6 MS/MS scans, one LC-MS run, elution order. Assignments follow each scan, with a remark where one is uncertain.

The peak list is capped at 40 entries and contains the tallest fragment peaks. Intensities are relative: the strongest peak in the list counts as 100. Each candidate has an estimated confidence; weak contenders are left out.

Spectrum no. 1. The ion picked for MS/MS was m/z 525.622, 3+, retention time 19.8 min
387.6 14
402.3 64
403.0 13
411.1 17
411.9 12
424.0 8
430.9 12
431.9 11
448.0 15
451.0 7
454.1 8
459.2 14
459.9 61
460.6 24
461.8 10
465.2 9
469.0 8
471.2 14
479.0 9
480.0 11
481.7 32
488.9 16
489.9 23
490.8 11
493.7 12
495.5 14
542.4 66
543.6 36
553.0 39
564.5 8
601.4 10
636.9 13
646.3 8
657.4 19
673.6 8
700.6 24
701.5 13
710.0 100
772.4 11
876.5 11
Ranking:
* [TMT6plex]-K[TMT6plex]TDDDAPAQR (0.98)
Molecular formula: C60[13C]8H113N17[15N]2O23 | Monoisotopic mass: 1573.8466 Da | Source protein: HMG box domain-containing protein (PECAL_5P25930, A0A8J2SVE9) | Position in protein: 115-124
Annotation: b3 2+ 402.3, b4 2+ 459.9, y4 471.2, y5 542.4, b6 2+ 553.0, b7 2+ 601.4, b8 2+ 636.9, y6 657.4, y7 772.4

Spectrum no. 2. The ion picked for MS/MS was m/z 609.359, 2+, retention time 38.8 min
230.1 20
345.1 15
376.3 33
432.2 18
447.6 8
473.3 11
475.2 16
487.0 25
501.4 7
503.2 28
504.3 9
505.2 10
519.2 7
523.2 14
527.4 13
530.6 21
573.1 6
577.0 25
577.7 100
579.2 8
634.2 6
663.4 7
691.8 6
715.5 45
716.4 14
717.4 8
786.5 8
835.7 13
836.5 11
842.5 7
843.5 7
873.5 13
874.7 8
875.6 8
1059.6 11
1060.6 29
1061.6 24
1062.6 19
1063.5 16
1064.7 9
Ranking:
* [TMT6plex]-DSAPLEK[TMT6plex] (0.80)
Annotation: b1 345.1, y1 376.3, b2 432.2, a3 475.2, b3 503.2, b3 isotope 504.3, y2 505.2, y4 715.5, y4 isotope 716.4, y5 786.5, b6 842.5, y6 873.5, y6 isotope 874.7

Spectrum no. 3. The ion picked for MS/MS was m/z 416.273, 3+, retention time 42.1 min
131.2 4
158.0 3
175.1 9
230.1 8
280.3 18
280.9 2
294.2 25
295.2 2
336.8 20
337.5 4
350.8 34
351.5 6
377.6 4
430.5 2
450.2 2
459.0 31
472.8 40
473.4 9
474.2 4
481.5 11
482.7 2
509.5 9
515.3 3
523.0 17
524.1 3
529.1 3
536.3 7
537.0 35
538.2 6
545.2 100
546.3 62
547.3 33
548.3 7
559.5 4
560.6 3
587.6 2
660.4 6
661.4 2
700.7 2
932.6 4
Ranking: unassigned

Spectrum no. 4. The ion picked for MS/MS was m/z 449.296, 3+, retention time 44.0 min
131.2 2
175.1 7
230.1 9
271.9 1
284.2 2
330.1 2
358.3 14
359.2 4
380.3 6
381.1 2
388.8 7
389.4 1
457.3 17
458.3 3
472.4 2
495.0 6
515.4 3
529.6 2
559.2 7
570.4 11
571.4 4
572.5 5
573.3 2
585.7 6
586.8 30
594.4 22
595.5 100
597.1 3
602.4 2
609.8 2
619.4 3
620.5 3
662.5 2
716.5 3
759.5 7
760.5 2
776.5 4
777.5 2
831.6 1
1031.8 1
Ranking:
* [TMT6plex]-QVIPFK[TMT6plex]R (0.65)
Annotation: y1 175.1, b1 358.3, b1 isotope 359.2, y4 2+ 388.8, b2 457.3, b2 isotope 458.3, y6 2+ 495.0, y2-NH3 515.4, b3 570.4, b3 isotope 571.4, b6 2+ 586.8, y4-NH3 759.5, y4-NH3 isotope 760.5, y4 776.5, y4 isotope 777.5

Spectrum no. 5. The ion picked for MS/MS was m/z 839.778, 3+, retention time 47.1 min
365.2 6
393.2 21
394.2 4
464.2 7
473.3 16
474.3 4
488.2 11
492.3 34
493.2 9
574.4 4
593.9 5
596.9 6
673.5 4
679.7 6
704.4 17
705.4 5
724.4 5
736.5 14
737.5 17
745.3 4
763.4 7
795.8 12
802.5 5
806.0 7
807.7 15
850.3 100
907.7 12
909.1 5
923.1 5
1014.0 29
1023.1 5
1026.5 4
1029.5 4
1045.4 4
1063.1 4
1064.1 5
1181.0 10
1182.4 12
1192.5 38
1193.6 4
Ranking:
* [TMT6plex]-YVPDDPEASERGGIEVTPK[TMT6plex] (0.99)
Molecular formula: C105[13C]8H179N25[15N]2O37 | Monoisotopic mass: 2516.3164 Da | Source protein: Peptidase S9 prolyl oligopeptidase catalytic domain-containing protein (PECAL_2P04240, A0A8J2WVK8) | Position in protein: 99-117
Annotation: a1 365.2, b1 393.2, b1 isotope 394.2, a2 464.2, y2 473.3, b2 492.3, b2 isotope 493.2, y3 574.4, y4 673.5, b4 704.4, b4 isotope 705.4, y5 802.5, y14 2+ 850.3, y15 2+ 907.7, b15 2+ 923.1, y17 2+ or b17-H2O 2+ 1014.0, b17 2+ 1023.1, y8 1029.5, b7 1045.4

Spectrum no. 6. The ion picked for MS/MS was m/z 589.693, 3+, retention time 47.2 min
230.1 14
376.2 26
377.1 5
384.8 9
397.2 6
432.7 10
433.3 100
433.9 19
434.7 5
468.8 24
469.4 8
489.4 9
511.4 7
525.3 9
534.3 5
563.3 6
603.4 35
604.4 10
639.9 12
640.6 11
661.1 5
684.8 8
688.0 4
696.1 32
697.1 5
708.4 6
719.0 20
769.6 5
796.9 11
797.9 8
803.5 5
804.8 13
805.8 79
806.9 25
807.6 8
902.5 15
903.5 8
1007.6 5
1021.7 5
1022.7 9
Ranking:
* [TMT6plex]-YK[TMT6plex]DAIDNIK[TMT6plex] (0.98)
Molecular formula: C72[13C]12H138N15[15N]3O22 | Monoisotopic mass: 1766.0547 Da | Source protein: Uncharacterized protein (PECAL_4P08360, A0A8J2SSQ9) | Position in protein: 50-58
Annotation: y1 376.2, y1 isotope 377.1, b3 2+ 433.3, b4 2+ 468.8, y2 489.4, b5 2+ 525.3, y3 603.4, y3 isotope 604.4, b7 2+ 639.9, b8 2+ 696.1, y6 902.5, y6 isotope 903.5

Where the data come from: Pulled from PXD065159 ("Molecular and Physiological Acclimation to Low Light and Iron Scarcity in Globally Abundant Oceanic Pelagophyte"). The sample was obtained from Pelagomonas calceolata. The sample: strain: CCMP1756; material: cells; medium: Aquil synthetic seawater; mixed conditions: iron replete, deplete and resupply at high and low light, day and night, plus pooled reference; fraction: 3. Cleaved with trypsin. MS/MS on LTQ Orbitrap Velos, fragmentation by CID. Expect fragment mass errors of up to 0.5 m/z.